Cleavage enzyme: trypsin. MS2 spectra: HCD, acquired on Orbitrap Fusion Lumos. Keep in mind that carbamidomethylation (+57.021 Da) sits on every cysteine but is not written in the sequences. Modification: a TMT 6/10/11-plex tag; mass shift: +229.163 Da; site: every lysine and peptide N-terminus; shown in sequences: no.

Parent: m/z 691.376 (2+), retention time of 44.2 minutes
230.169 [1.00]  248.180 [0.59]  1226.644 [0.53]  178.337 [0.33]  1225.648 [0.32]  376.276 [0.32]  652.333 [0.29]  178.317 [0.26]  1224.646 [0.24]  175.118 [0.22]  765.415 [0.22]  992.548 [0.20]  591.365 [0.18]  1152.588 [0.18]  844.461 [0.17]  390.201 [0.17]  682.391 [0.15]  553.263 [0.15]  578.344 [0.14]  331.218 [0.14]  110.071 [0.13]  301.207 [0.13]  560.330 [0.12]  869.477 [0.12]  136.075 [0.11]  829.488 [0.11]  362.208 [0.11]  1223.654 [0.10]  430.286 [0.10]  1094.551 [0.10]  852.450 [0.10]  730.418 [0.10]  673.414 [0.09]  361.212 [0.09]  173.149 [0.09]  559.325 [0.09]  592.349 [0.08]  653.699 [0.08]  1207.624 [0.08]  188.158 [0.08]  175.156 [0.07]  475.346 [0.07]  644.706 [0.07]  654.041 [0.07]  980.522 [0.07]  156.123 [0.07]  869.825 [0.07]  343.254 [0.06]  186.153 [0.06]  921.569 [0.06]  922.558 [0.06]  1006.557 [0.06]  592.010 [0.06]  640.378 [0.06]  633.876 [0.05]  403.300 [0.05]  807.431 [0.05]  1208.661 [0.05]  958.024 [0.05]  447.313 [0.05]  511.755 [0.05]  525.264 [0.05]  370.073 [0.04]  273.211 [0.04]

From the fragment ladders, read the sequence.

The neutral mass is 1380.737 Da for the 2+ precursor at m/z 691.376.

The y ions, taken from the C-terminus, build up from water plus a proton (19.018):
y1 175.118: +156.100 = R
y(n) 730.418: +555.300 = a stretch that the mass alone does not identify
y(n) 829.488: +99.070 = V
y(n) 992.548: +163.060 = Y
From the last y ion to the intact peptide (MH+): 389.20 = C(+57.02) with the terminal +229.16

Series: b; read from: N-terminus; start: a proton (1.007):
b1 390.201: +389.194 = C(+57.02) with the terminal +229.16
b2 553.263: +163.062 = Y
b3 652.333: +99.070 = V
b4 765.415: +113.082 = L/I
b5 852.450: +87.035 = S
b7 1094.551: +242.101 = a mass that would fit N + Q
b8 1207.624: +113.073 = L/I
From the end of the b ladder to the whole peptide (MH+, less water): 156.11 = R

From these steps alone: CYVLS<gap 242.101>LR. Leu and Ile weigh the same, so both are written L.

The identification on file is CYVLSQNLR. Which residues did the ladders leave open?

242.101: QN, 242.102 by calculation
Total: 1380.739 Da calculated, 1380.737 Da from the precursor.

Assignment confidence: 99%
Fragment matches: {"tag ion": 230.169, "b3+": 652.333, "y1+": 175.118, "b4+": 765.415, "y8+": 992.548, "b1+": 390.201, "b2+": 553.263, "Y immonium": 136.075, "y7+": 829.488, "a1+": 362.208, "b7+": 1094.551, "b5+": 852.450, "y6+": 730.418, "b8+": 1207.624, "a2+": 525.264}